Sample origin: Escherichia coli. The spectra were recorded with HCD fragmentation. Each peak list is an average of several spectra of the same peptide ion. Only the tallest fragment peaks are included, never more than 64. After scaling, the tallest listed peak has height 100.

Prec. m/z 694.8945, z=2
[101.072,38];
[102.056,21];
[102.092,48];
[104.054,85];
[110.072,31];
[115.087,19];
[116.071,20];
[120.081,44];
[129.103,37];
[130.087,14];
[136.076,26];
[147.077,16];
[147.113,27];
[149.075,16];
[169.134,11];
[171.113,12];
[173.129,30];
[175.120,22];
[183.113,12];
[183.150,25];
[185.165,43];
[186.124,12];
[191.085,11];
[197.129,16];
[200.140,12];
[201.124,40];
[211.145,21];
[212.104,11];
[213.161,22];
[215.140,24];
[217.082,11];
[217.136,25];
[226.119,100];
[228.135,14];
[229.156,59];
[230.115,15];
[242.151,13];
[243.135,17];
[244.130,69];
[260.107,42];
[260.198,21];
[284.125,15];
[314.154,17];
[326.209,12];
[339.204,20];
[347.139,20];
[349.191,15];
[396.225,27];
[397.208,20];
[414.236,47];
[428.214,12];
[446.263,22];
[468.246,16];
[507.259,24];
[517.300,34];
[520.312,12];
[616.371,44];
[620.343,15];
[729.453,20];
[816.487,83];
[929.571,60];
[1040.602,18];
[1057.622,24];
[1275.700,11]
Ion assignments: immonium Q (101.072), immonium E (102.056), immonium M (104.054), y(1)-H2O (129.103), y(1)-NH3 (130.087), y(1) (147.113), a(2) (173.129), b(2)-H2O (183.113), b(2) (201.124), internal-VAG (228.135), y(2) (260.198), b(3)-H2O (314.154), internal-SMQ (347.139), y(4) (446.263), y(5) (517.300), y(10)-H2O++ (520.312), y(6) (616.371), y(7) (729.453), y(8) (816.487), y(9) (929.571), y(10)-NH3 (1040.602), y(10) (1057.622), y(12) (1275.700)
What it could be:
1. LSMQLSIVAGELK [high, 99%]
Mods: none; Molecular formula: C61H109N15O19S; Share of listed intensity explained: 40%; Source protein: Chromosome partition protein MukF (mukF, P60293); Protein positions: 125-137; Taxon: Escherichia coli; Order taken from the database: G10-E11